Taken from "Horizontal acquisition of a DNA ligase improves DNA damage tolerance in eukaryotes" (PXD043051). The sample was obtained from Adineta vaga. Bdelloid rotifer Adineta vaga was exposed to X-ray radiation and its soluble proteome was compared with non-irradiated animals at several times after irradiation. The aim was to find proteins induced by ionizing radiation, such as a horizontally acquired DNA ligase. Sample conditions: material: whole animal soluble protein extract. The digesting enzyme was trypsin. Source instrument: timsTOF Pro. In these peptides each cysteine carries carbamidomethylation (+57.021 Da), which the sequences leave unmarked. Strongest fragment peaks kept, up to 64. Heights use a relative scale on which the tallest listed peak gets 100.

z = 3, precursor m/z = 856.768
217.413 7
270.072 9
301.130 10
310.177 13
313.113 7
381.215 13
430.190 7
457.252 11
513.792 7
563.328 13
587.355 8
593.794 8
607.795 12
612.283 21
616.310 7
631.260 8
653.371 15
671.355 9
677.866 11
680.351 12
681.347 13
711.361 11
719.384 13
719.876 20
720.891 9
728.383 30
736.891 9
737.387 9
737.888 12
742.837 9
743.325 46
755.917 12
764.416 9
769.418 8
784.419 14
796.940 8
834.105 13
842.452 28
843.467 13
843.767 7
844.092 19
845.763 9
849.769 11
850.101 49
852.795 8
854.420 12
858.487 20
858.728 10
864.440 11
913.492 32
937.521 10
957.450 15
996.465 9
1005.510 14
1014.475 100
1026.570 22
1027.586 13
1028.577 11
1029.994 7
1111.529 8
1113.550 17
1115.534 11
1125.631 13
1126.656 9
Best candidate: KINVQCVALVNDTVGTLMACAYK
Estimated confidence: very strong
Lower-ranked matches: none in contention
Mods: only the fixed ones
Elemental formula: C110H186N30O34S3
Bonds covered: 12 of 22
Measured neutral mass: 2567.282 Da
Residues whose order the peaks leave open: K1-V7, N11-D12, T16-L17, A19-C20, Y22-K23
Peak annotations:
217.413 7 ?
270.072 9 ?
301.130 10 ?
310.177 13 y2
313.113 7 ?
381.215 13 y3
430.190 7 int. VNDT
457.252 11 b8++
513.792 7 b9++
563.328 13 b10++
587.355 8 ?
593.794 8 ?
607.795 12 y11++
612.283 21 y5
616.310 7 ?
631.260 8 ?
653.371 15 ?
671.355 9 ?
677.866 11 b12++
680.351 12 ?
681.347 13 ?
711.361 11 ?
719.384 13 b13-H2O++
719.876 20 b13-NH3++
720.891 9 ?
728.383 30 b13++
736.891 9 ?
737.387 9 ?
737.888 12 ?
742.837 9 ?
743.325 46 y6
755.917 12 ?
764.416 9 ?
769.418 8 b14-NH3++
784.419 14 ?
796.940 8 ?
834.105 13 ?
842.452 28 b7
843.467 13 ?
843.767 7 ?
844.092 19 ?
845.763 9 ?
849.769 11 ?
850.101 49 ?
852.795 8 ?
854.420 12 ?
858.487 20 ?
858.728 10 ?
864.440 11 ?
913.492 32 b8
937.521 10 ?
957.450 15 y8
996.465 9 y9-H2O
1005.510 14 b19-H2O++
1014.475 100 y9
1026.570 22 b9
1027.586 13 ?
1028.577 11 ?
1029.994 7 ?
1111.529 8 ?
1113.550 17 y10
1115.534 11 ?
1125.631 13 b10
1126.656 9 ?